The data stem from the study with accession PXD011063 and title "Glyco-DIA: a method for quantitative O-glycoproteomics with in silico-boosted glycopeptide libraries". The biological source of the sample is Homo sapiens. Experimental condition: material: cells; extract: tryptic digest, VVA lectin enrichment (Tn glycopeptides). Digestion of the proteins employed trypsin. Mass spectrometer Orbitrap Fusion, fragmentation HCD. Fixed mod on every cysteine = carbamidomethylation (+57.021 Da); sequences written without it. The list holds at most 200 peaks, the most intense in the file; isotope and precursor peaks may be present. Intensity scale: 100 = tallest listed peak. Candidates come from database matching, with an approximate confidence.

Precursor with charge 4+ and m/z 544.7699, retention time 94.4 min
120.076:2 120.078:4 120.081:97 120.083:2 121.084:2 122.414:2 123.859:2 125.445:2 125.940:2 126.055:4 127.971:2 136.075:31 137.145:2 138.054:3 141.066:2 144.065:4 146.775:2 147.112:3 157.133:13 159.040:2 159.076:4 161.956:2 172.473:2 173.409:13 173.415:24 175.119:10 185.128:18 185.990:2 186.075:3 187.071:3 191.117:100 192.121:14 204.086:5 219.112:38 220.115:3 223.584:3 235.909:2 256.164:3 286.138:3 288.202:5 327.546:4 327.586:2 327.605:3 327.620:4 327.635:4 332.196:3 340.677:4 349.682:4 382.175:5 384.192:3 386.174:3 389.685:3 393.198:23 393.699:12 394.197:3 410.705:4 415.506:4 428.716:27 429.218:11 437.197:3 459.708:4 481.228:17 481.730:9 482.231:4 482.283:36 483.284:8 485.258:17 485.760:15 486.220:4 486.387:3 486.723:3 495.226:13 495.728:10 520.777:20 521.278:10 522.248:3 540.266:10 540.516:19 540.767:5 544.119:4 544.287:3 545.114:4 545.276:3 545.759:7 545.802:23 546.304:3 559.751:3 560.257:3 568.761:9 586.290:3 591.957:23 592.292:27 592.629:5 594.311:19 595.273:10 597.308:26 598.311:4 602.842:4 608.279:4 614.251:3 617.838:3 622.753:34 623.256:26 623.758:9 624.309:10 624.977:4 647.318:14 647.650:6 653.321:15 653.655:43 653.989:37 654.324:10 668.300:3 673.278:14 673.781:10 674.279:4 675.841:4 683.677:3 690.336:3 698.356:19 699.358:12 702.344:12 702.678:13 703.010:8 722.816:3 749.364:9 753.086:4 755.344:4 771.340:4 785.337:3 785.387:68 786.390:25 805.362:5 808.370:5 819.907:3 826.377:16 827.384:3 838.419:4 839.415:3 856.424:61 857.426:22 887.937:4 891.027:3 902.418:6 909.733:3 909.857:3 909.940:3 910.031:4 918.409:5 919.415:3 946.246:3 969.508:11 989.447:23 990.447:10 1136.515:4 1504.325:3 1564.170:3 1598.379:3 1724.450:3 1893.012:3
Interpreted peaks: 120.08 = imm. F, 121.08 = imm. F isotope, 136.08 = imm. Y, 141.07 = int. AS-18, 157.13 = int. AL-28, 159.08 = int. AS, 175.12 = y1, 185.13 = int. AL, 191.12 = a2, 192.12 = a2 isotope, 219.11 = b2, 220.12 = b2 isotope, 256.16 = int. ALA, 288.20 = y2, 332.20 = int. FAL, 340.68 = y6-18^2+, 349.68 = y6^2+, 382.18 = int. AYF, 384.19 = y7-18^2+, 393.20 = y7^2+, 393.70 = y7^2+ isotope, 394.20 = y7^2+ 2nd isotope, 428.72 = y8^2+, 429.22 = y8^2+ isotope, 482.28 = y4, 483.28 = y4 isotope, 485.26 = y9^2+, 485.76 = y9^2+ isotope, 486.22 = b9-18^2+, 486.72 = b9-18^2+ isotope, 495.23 = b9^2+, 495.73 = b9^2+ isotope, 520.78 = y10^2+, 521.28 = y10^2+ isotope, 522.25 = b5-18, 540.27 = prec-18^4+, 540.52 = prec-17^4+, 540.77 = prec-17^4+ isotope, 559.75 = b10-18^2+, 560.26 = b10-18^2+ isotope, 568.76 = b10^2+, 591.96 = y16^3+, 592.29 = y16^3+ isotope, 592.63 = y16^3+ 2nd isotope, 594.31 = y11^2+, 595.27 = b11-18^2+, 597.31 = y5, 598.31 = y5 isotope, 624.31 = y17^3+, 653.32 = y18^3+, 675.84 = y12^2+, 698.36 = y6, 699.36 = y6 isotope, 702.34 = y19^3+, 702.68 = y19^3+ isotope, 703.01 = y19^3+ 2nd isotope, 755.34 = b7, 785.39 = y7, 786.39 = y7 isotope, 808.37 = b8-18, 826.38 = b8, 827.38 = b8 isotope, 838.42 = y8-18, 839.42 = y8-18 isotope, 856.42 = y8, 857.43 = y8 isotope, 969.51 = y9, 989.45 = b9, 990.45 = b9 isotope, 1136.52 = b10
Possible sequences:
1. AFSPHSQAYFALASTDGHLR | 0.99
Modifications: none; Chemical formula: C98H142N28O29; Theoretical neutral mass: 2175.0498 Da; Intensity explained: 67%; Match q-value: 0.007; Protein: WD repeat-containing protein 43 (WDR43, Q15061); Protein positions: 20-39; Neutral mass: 2175.050 Da; Peptide ends: one end was not made by the enzyme; Residues the ladder does not order: H5-Q7, G17-H18